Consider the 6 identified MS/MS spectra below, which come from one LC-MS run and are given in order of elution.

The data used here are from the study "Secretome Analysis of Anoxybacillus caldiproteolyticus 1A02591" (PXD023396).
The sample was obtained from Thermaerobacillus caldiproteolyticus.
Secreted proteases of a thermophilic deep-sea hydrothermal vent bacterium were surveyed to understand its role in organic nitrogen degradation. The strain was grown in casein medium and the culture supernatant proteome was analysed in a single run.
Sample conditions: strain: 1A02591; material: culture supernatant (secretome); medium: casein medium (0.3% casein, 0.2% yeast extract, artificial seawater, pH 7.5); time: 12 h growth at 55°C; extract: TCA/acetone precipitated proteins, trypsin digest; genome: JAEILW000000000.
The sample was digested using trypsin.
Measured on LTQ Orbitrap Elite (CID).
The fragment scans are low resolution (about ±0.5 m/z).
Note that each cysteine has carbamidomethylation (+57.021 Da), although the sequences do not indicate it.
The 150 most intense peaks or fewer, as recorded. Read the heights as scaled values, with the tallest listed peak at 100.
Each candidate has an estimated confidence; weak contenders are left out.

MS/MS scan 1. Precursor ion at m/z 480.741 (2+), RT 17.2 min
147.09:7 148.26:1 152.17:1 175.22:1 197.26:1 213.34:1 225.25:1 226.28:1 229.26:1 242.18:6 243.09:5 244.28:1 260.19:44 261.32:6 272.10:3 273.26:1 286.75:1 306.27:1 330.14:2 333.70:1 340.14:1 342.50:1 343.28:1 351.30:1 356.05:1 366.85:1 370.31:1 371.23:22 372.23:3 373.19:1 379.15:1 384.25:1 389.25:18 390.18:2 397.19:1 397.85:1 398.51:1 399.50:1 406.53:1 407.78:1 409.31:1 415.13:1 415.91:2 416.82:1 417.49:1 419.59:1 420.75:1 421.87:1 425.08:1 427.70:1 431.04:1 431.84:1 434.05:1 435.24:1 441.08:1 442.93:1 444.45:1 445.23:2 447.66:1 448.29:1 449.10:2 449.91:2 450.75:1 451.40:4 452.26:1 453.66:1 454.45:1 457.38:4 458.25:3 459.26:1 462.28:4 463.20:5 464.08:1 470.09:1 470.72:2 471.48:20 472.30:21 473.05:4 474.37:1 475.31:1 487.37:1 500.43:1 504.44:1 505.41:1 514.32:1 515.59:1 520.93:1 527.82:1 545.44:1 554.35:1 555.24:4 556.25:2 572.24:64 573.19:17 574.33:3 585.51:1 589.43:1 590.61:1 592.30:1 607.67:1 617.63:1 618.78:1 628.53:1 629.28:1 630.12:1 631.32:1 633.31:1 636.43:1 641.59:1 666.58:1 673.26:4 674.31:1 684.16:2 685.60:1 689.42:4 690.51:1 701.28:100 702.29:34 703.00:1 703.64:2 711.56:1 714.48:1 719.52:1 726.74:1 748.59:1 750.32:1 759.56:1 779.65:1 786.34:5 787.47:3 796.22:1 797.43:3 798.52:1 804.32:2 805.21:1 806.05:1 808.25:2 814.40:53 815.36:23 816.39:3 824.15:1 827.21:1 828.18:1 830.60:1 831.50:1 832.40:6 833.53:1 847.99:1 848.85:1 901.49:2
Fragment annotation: [(147.09, "y1"), (260.19, "y2"), (389.25, "y3"), (689.42, "y6"), (272.10, "b2"), (572.24, "b5"), (701.28, "b6"), (814.40, "b7"), (242.18, "y2-H2O"), (371.23, "y3-H2O"), (555.24, "b5-NH3"), (797.43, "b7-NH3"), (673.26, "a6"), (471.48, "p-H2O^2"), (390.18, "y3 isotope"), (556.25, "b5-NH3 isotope"), (573.19, "b5 isotope"), (690.51, "y6 isotope"), (702.29, "b6 isotope"), (798.52, "b7-NH3 isotope"), (815.36, "b7 isotope")]
Peptide: RDANDELK
How sure: 99%

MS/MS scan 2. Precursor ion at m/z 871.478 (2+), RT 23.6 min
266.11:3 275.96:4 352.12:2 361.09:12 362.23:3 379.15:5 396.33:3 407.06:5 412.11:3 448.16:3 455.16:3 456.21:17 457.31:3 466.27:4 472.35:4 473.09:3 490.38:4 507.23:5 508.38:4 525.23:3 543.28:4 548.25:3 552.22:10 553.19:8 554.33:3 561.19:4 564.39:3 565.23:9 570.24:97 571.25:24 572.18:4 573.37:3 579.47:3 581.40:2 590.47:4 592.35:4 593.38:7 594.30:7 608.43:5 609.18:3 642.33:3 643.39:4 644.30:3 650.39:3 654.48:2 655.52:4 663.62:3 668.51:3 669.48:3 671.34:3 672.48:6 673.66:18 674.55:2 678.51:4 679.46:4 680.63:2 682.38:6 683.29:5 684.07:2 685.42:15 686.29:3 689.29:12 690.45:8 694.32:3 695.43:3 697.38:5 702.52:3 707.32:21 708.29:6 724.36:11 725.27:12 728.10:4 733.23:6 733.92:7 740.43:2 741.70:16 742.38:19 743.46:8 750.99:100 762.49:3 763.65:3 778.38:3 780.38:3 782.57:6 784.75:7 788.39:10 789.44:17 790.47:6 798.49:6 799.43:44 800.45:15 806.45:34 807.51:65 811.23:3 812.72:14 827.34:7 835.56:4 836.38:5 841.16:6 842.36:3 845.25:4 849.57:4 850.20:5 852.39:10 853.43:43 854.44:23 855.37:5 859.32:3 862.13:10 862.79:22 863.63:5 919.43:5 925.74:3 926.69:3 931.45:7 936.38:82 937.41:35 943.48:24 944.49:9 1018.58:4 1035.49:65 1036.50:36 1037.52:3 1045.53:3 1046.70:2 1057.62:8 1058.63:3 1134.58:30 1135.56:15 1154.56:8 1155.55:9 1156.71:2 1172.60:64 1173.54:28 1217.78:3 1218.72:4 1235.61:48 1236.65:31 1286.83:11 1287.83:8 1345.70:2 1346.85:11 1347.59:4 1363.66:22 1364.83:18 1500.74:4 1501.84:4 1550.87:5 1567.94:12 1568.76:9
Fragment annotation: [(456.21, "y4"), (570.24, "y5"), (685.42, "y6"), (799.43, "y7"), (936.38, "y8"), (1035.49, "y9"), (1134.58, "y10"), (1235.61, "y11"), (1363.66, "y12"), (1500.74, "y13"), (750.99, "y13^2"), (807.51, "y14^2"), (379.15, "b3"), (507.23, "b4"), (608.43, "b5"), (707.32, "b6"), (806.45, "b7"), (943.48, "b8"), (1057.62, "b9"), (1172.60, "b10"), (1567.94, "b14"), (552.22, "y5-H2O"), (919.43, "y8-NH3"), (1345.70, "y12-H2O"), (361.09, "b3-H2O"), (689.29, "b6-H2O"), (788.39, "b7-H2O"), (789.44, "b7-NH3"), (1154.56, "b10-H2O"), (1155.55, "b10-NH3"), (679.46, "a6"), (457.31, "y4 isotope"), (571.25, "y5 isotope"), (686.29, "y6 isotope"), (708.29, "b6 isotope"), (790.47, "b7-NH3 isotope"), (800.45, "y7 isotope"), (937.41, "y8 isotope"), (944.49, "b8 isotope"), (1036.50, "y9 isotope"), (1058.63, "b9 isotope"), (1135.56, "y10 isotope"), (1156.71, "b10-NH3 isotope"), (1173.54, "b10 isotope"), (1236.65, "y11 isotope"), (1364.83, "y12 isotope"), (1501.84, "y13 isotope"), (1568.76, "b14 isotope")]
Peptide: KLHQTVVHNDNPAIR
How sure: 99%

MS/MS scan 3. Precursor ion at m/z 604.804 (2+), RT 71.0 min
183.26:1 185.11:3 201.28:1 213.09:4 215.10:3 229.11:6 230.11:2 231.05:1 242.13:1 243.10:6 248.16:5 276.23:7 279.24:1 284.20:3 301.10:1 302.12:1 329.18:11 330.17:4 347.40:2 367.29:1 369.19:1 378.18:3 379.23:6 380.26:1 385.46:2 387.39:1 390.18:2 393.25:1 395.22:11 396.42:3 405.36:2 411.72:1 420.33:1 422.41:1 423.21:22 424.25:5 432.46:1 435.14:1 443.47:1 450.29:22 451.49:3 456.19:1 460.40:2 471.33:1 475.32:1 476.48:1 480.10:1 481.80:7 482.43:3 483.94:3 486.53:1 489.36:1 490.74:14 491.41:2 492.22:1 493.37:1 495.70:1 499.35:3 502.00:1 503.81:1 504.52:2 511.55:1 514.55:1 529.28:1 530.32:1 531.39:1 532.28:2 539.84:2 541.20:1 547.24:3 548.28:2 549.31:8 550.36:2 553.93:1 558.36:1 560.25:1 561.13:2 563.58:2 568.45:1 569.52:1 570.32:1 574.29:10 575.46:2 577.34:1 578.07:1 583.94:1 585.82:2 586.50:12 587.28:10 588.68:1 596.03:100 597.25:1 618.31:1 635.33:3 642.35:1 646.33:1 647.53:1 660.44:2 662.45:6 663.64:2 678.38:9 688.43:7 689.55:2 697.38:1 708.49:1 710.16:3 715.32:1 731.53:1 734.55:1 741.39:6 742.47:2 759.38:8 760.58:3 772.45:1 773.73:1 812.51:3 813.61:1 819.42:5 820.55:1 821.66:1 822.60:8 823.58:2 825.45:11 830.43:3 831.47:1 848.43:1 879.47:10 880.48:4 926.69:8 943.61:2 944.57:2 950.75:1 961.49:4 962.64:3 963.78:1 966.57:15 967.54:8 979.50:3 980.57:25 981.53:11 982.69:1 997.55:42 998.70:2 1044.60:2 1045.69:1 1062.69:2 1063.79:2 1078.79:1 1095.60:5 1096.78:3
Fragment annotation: [(248.16, "y2"), (379.23, "y3"), (450.29, "y4"), (549.31, "y5"), (662.45, "y6"), (822.60, "y7"), (879.47, "y8"), (980.57, "y9"), (490.74, "y9^2"), (1095.60, "y10"), (229.11, "b2"), (330.17, "b3"), (547.24, "b5"), (759.38, "b7"), (830.43, "b8"), (961.49, "b9"), (741.39, "b7-H2O"), (812.51, "b8-H2O"), (1044.60, "b10-H2O"), (596.03, "p-H2O^2"), (380.26, "y3 isotope"), (451.49, "y4 isotope"), (550.36, "y5 isotope"), (663.64, "y6 isotope"), (742.47, "b7-H2O isotope"), (760.58, "b7 isotope"), (813.61, "b8-H2O isotope"), (823.58, "y7 isotope"), (831.47, "b8 isotope"), (880.48, "y8 isotope"), (981.53, "y9 isotope"), (1045.69, "b10-H2O isotope"), (1096.78, "y10 isotope")]
Peptide: IDTGCLVAMTK
How sure: 99%

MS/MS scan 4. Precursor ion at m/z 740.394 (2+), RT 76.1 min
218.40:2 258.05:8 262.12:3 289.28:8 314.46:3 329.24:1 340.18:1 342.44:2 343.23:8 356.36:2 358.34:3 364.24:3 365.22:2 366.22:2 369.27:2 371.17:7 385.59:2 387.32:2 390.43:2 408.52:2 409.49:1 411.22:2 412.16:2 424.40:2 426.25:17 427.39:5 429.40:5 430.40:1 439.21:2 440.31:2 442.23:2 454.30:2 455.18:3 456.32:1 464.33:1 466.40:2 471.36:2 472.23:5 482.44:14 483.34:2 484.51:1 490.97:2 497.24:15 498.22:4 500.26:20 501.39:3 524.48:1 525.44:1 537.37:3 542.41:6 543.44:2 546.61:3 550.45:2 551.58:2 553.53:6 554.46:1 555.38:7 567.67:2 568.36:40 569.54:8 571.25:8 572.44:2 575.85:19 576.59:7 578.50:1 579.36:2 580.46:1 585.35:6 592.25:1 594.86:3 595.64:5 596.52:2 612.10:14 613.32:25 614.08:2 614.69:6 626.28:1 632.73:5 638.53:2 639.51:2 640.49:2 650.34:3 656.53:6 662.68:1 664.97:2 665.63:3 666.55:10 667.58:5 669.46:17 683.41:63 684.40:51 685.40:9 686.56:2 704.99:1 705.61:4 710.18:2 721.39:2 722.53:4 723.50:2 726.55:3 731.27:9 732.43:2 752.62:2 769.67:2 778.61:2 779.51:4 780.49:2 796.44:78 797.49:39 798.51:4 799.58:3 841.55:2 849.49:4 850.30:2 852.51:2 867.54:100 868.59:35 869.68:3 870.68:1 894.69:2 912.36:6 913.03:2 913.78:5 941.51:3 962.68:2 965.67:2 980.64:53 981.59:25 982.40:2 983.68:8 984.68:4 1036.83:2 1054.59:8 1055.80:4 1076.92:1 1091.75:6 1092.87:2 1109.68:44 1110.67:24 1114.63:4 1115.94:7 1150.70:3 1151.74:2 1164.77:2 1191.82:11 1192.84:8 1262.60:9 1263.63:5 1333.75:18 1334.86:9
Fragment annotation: [(289.28, "y3"), (426.25, "y4"), (497.24, "y5"), (568.36, "y6"), (683.41, "y7"), (796.44, "y8"), (867.54, "y9"), (980.64, "y10"), (1109.68, "y11"), (555.38, "y11^2"), (612.10, "y12^2"), (669.46, "y13^2"), (258.05, "b3"), (371.17, "b4"), (500.26, "b5"), (613.32, "b6"), (983.68, "b10"), (1054.59, "b11"), (1191.82, "b12"), (1262.60, "b13"), (1333.75, "b14"), (849.49, "y9-H2O"), (962.68, "y10-H2O"), (343.23, "a4"), (472.23, "a5"), (585.35, "a6"), (731.27, "p-H2O^2"), (427.39, "y4 isotope"), (498.22, "y5 isotope"), (501.39, "b5 isotope"), (569.54, "y6 isotope"), (850.30, "y9-H2O isotope"), (868.59, "y9 isotope"), (981.59, "y10 isotope"), (984.68, "b10 isotope"), (1110.67, "y11 isotope"), (1192.84, "b12 isotope"), (1263.63, "b13 isotope"), (1334.86, "b14 isotope")]
Peptide: AADIELALDAAHAAK
How sure: 99%

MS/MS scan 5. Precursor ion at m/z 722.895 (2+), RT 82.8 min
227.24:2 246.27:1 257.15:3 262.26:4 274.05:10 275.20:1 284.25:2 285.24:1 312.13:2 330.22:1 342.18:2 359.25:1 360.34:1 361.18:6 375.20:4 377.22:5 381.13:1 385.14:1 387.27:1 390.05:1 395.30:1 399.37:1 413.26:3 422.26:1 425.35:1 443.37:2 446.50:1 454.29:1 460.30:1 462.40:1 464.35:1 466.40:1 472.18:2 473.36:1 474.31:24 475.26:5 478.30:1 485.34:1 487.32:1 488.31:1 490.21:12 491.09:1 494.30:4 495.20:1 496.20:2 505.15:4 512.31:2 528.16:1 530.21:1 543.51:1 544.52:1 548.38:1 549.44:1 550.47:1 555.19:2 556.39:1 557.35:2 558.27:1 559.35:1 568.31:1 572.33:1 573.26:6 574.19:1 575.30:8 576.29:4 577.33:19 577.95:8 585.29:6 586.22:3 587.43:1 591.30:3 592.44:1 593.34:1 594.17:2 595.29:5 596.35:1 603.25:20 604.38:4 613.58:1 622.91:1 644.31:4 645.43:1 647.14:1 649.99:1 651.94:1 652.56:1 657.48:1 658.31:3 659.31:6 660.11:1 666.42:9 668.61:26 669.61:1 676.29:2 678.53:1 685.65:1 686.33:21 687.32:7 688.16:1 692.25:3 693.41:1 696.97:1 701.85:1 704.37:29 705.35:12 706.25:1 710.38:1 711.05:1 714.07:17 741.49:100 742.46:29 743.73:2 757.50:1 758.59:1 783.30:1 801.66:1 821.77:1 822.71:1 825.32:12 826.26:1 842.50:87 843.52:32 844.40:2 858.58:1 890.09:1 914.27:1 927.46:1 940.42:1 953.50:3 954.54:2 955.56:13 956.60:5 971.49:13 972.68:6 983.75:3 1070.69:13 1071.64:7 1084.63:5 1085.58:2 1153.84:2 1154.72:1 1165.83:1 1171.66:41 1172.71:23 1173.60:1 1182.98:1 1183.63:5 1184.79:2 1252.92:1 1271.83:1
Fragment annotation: [(262.26, "y2"), (361.18, "y3"), (474.31, "y4"), (741.49, "y7"), (842.50, "y8"), (955.56, "y9"), (1070.69, "y10"), (1171.66, "y11"), (666.42, "y12^2"), (274.05, "b2"), (375.20, "b3"), (490.21, "b4"), (603.25, "b5"), (704.37, "b6"), (971.49, "b9"), (1084.63, "b10"), (1183.63, "b11"), (577.33, "y11-H2O^2"), (472.18, "b4-H2O"), (585.29, "b5-H2O"), (686.33, "b6-H2O"), (953.50, "b9-H2O"), (575.30, "a5"), (676.29, "a6"), (714.07, "p-H2O^2"), (475.26, "y4 isotope"), (491.09, "b4 isotope"), (604.38, "b5 isotope"), (705.35, "b6 isotope"), (742.46, "y7 isotope"), (843.52, "y8 isotope"), (954.54, "b9-H2O isotope"), (956.60, "y9 isotope"), (972.68, "b9 isotope"), (1071.64, "y10 isotope"), (1085.58, "b10 isotope"), (1172.71, "y11 isotope"), (1184.79, "b11 isotope")]
Peptide: LCTDITPGIIVSR
How sure: 99%

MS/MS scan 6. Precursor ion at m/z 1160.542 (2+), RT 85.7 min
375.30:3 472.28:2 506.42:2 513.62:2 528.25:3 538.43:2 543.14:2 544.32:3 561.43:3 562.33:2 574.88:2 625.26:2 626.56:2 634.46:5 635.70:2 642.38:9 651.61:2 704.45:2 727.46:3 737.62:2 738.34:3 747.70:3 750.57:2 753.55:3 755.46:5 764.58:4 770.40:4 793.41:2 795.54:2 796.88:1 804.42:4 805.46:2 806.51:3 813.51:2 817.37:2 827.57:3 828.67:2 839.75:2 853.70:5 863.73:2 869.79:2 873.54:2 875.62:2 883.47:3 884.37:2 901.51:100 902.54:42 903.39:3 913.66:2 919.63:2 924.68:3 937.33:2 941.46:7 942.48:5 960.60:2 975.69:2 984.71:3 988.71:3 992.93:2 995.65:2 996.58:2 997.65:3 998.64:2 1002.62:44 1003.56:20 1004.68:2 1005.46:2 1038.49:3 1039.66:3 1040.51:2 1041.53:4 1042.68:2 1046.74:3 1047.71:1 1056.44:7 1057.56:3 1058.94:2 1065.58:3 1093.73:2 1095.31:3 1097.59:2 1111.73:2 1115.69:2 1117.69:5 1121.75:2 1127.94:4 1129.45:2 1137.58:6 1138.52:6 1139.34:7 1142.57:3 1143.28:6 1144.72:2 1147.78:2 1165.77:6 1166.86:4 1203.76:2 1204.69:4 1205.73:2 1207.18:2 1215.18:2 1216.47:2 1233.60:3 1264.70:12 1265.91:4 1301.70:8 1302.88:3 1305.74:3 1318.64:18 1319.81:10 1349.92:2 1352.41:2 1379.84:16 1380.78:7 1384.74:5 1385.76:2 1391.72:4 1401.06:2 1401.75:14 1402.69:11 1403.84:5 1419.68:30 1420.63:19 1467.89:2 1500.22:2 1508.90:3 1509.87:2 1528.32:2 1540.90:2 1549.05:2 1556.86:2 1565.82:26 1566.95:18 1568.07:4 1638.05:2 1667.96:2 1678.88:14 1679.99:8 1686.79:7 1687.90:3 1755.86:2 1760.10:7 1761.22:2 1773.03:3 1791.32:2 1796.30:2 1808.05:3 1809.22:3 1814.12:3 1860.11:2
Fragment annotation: [(375.30, "y3"), (634.46, "y6"), (804.42, "y8"), (901.51, "y9"), (1002.62, "y10"), (1264.70, "y12"), (1379.84, "y13"), (1565.82, "y15"), (1678.88, "y16"), (642.38, "b5"), (755.46, "b6"), (941.46, "b8"), (1056.44, "b9"), (1318.64, "b11"), (1419.68, "b12"), (1686.79, "b15"), (883.47, "y9-H2O"), (625.26, "b5-NH3"), (738.34, "b6-NH3"), (1038.49, "b9-H2O"), (1137.58, "b10-H2O"), (1401.75, "b12-H2O"), (727.46, "a6"), (1391.72, "a12"), (805.46, "y8 isotope"), (884.37, "y9-H2O isotope"), (902.54, "y9 isotope"), (1003.56, "y10 isotope"), (1057.56, "b9 isotope"), (1319.81, "b11 isotope"), (1380.78, "y13 isotope"), (1402.69, "b12-H2O isotope"), (1420.63, "b12 isotope"), (1566.95, "y15 isotope"), (1679.99, "y16 isotope"), (1687.90, "b15 isotope")]
Peptide: NPDWEIGEDVYTPGISGDSLR
How sure: 99%